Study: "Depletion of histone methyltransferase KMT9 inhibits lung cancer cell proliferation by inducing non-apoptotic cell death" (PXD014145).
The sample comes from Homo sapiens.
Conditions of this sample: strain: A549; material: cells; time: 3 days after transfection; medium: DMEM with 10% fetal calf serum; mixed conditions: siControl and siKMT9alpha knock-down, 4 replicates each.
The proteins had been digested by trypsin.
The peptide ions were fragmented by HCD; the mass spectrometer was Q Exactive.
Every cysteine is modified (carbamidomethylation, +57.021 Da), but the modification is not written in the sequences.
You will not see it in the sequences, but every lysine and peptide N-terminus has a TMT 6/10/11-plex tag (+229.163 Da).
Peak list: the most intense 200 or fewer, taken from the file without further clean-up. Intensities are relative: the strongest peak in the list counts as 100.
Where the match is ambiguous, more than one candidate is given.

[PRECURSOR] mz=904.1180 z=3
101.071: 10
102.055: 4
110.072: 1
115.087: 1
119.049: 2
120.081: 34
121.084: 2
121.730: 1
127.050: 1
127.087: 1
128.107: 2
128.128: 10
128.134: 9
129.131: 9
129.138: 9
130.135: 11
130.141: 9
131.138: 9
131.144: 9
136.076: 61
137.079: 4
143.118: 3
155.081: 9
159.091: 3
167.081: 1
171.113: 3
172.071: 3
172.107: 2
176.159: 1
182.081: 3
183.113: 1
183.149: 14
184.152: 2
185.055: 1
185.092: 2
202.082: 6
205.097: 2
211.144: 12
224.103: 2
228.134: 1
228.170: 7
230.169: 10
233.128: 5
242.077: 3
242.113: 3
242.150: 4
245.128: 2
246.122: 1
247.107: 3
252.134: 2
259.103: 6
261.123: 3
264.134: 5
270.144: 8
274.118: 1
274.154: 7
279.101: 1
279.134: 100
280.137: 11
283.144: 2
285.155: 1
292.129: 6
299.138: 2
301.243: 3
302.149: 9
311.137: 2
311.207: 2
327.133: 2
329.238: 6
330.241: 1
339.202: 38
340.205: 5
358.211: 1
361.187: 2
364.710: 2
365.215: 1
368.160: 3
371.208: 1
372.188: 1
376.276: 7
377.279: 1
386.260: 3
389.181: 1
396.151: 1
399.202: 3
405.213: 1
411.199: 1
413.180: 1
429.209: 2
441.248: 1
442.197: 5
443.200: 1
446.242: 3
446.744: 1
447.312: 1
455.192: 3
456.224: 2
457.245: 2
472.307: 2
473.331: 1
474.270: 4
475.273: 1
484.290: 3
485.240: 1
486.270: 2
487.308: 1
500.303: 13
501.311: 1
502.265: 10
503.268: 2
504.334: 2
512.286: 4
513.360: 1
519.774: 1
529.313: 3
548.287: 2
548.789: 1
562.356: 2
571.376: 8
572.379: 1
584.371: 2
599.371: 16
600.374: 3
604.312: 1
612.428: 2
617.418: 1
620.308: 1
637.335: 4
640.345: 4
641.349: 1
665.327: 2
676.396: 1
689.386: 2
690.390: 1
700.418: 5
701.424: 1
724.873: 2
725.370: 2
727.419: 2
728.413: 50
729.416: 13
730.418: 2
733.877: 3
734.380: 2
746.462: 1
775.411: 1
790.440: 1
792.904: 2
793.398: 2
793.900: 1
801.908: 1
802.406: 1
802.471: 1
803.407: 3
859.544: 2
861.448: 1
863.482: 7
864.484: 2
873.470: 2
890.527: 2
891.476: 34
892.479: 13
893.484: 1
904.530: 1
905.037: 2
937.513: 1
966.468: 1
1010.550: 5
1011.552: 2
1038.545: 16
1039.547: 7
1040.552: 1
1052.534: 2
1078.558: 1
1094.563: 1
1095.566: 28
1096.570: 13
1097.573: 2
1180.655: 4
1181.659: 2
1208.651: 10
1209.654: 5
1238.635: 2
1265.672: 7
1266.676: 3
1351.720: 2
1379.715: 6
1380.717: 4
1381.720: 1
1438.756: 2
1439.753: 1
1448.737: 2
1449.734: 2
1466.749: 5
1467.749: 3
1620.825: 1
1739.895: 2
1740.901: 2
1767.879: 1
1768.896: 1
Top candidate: VGNVEYFGLGNSPGFPLQYYPY - 99%
Elemental formula: C128[13C]4H181N26[15N]O35
Calculated monoisotopic mass: 2709.3318 Da
Error: +0.1 ppm
Explained intensity: 83%
Cleavages seen: 17 of 21
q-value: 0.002
Protein's organism: Homo sapiens
Measured neutral mass: 2709.332 Da
Specificity: one end was not made by the enzyme
Order not fixed by the main ion series: P13-G14, P16-Y19
Ion assignments:
Q immonium: 101.07
E immonium: 102.06
F immonium: 120.08
F immonium 13C: 121.08
int. PG-CO: 127.09
reporter ion: 128.13
reporter ion: 128.13
reporter ion: 129.13
reporter ion: 129.14
reporter ion: 130.14
reporter ion: 130.14
reporter ion: 131.14
reporter ion: 131.14
Y immonium: 136.08
Y immonium 13C: 137.08
int. GL-CO: 143.12
int. PG: 155.08
int. SP-H2O: 167.08
int. GL: 171.11
int. GN: 172.07
y1: 182.08
int. PL-CO: 183.15
int. PL-CO 13C: 184.15
int. SP: 185.09
int. NS: 202.08
int. FG: 205.10
int. PL: 211.14
int. SPG-H2O: 224.10
int. GLG: 228.13
whole tag: 230.17
int. SPG: 242.11
int. LQ: 242.15
int. FP: 245.13
int. GNS: 259.10
y2-H2O: 261.12
int. QY-CO: 264.13
y2: 279.13
y2 13C: 280.14
int. YF-CO: 283.14
int. LGN: 285.16
int. QY: 292.13
int. YY-CO: 299.14
a1: 301.24
int. PGF: 302.15
int. YF: 311.14
int. YY: 327.13
b1: 329.24
b1 13C: 330.24
int. PLQ: 339.20
int. PLQ 13C: 340.21
int. FPL: 358.21
int. YFG: 368.16
int. LGNS: 372.19
b2: 386.26
int. SPGF: 389.18
int. PGFP: 399.20
int. LQY: 405.21
y3: 442.20
y3 13C: 443.20
int. QYY: 455.19
a3: 472.31
int. FPLQ: 486.27
b3: 500.30
int. PLQY: 502.27
int. PLQY 13C: 503.27
int. PGFPL: 512.29
a4: 571.38
a4 13C: 572.38
b4: 599.37
b4 13C: 600.37
int. PGFPLQ: 640.35
int. PGFPLQ 13C: 641.35
int. PLQYY: 665.33
a5: 700.42
a5 13C: 701.42
b5: 728.41
b5 13C: 729.42
b5 13C2: 730.42
a6: 863.48
a6 13C: 864.48
b6-H2O: 873.47
b6: 891.48
b6 13C: 892.48
b6 13C2: 893.48
a7: 1010.55
a7 13C: 1011.55
b7: 1038.55
b7 13C: 1039.55
b7 13C2: 1040.55
b8: 1095.57
b8 13C: 1096.57
b8 13C2: 1097.57
a9: 1180.66
a9 13C: 1181.66
b9: 1208.65
b9 13C: 1209.65
b10: 1265.67
b10 13C: 1266.68
a11: 1351.72
b11: 1379.72
b11 13C: 1380.72
b11 13C2: 1381.72
a12: 1438.76
a12 13C: 1439.75
b12-H2O: 1448.74
b12-H2O 13C: 1449.73
b12: 1466.75
b12 13C: 1467.75
b14: 1620.83
a15: 1739.90
a15 13C: 1740.90
b15: 1767.88
b15 13C: 1768.90